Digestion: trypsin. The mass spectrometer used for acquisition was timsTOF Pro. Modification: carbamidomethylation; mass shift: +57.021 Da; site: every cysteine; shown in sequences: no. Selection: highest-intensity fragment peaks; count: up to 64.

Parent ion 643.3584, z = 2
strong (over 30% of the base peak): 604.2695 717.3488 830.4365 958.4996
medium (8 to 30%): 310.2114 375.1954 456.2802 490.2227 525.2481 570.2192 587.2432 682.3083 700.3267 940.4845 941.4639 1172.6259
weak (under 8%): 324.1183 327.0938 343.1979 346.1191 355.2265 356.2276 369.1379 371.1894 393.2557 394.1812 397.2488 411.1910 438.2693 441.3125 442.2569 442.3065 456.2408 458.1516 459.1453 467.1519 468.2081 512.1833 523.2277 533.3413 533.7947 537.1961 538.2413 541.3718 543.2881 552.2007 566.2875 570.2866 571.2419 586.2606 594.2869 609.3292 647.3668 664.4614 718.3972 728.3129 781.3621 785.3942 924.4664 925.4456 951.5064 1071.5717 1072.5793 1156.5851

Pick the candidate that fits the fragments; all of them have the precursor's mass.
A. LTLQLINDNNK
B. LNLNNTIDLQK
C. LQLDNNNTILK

A

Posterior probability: 0.99
Fragment assignments: {"y7": 830.4365, "y5": 604.2695, "y6": 717.3488, "y8": 958.4996, "y5-NH3": 587.2432, "y8-H2O": 940.4845, "y3": 375.1954, "y4": 490.2227, "y8-NH3": 941.4639, "b4": 456.2802, "y6-NH3": 700.3267, "b3-H2O": 310.2114, "y10": 1172.6259, "y9 iso1": 1072.5793, "y9": 1071.5717, "LIND internal": 456.2408, "y5-H2O": 586.2606, "b4-H2O": 438.2693, "TLQ internal": 343.1979}